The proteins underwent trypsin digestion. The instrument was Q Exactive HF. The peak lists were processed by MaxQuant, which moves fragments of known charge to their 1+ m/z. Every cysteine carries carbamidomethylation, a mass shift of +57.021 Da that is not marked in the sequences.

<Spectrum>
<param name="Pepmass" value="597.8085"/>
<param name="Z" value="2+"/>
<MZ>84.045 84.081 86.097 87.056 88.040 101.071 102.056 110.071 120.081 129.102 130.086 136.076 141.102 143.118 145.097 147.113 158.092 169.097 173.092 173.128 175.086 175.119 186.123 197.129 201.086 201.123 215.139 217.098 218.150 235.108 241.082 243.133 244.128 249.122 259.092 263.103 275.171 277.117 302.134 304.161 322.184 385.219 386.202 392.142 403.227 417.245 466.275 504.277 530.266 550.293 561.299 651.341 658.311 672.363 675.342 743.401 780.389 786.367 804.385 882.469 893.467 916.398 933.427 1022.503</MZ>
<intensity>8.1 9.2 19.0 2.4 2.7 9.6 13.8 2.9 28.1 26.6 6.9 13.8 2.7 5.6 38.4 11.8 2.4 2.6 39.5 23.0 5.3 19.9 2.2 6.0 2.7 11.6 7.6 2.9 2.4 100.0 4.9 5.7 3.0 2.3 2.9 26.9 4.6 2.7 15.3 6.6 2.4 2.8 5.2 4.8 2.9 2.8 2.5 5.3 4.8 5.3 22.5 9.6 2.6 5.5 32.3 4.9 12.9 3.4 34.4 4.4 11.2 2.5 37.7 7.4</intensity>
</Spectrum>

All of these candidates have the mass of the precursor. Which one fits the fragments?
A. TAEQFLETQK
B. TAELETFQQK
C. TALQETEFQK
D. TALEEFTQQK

Candidate B.

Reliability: good
Peaks accounted for:
84.045 → imm. E-H2O
84.081 → imm. K-NH3
86.097 → imm. L/I
101.071 → imm. Q
102.056 → imm. E
120.081 → imm. F
129.102 → y1-H2O
130.086 → y1-NH3
145.097 → a2
147.113 → y1
173.092 → b2
275.171 → y2
302.134 → b3
385.219 → y3-H2O
386.202 → y3-NH3
403.227 → y3
550.293 → y4
651.341 → y5
780.389 → y6
893.467 → y7
1022.503 → y8